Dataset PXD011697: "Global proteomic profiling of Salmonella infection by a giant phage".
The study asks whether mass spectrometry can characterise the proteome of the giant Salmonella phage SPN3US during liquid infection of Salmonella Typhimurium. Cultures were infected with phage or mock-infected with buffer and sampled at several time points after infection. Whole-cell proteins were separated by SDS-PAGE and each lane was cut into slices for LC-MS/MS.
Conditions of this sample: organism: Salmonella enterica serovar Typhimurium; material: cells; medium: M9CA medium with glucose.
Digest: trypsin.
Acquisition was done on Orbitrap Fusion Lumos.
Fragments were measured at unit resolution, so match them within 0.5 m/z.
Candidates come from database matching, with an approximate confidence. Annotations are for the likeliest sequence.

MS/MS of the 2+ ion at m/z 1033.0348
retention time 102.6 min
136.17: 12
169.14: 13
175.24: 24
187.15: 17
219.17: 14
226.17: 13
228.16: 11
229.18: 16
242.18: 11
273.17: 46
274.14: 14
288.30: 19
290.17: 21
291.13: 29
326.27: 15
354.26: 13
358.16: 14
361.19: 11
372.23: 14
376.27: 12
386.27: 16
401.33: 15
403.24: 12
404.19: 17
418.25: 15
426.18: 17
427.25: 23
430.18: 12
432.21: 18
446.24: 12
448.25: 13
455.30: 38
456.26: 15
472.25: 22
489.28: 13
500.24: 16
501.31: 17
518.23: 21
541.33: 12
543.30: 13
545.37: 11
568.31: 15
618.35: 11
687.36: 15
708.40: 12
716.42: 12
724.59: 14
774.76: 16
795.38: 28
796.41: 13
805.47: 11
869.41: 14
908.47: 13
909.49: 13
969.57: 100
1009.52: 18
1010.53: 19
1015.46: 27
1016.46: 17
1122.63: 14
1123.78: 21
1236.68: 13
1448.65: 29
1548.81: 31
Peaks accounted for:
175.24: y1 +R
432.21: y4 +GAE
545.37: y5 +L
708.40: y6 +Y
795.38: y7 +S
908.47: y8 +L
1009.52: y9 +T
1122.63: y10 +L
618.35: y11^2 +L
291.13: b2 +(ac)-TM(ox)
404.19: b3 +L
518.23: b4 +N
358.16: y3-NH3
273.17: b2-H2O
386.27: b3-H2O
500.24: b4-H2O
376.27: a3
136.17: Imm-Y
796.41: y7 13C
Assignment: (ac)-TM(ox)LNPGSALLTLSYLGAER 0.80; something unlisted 0.20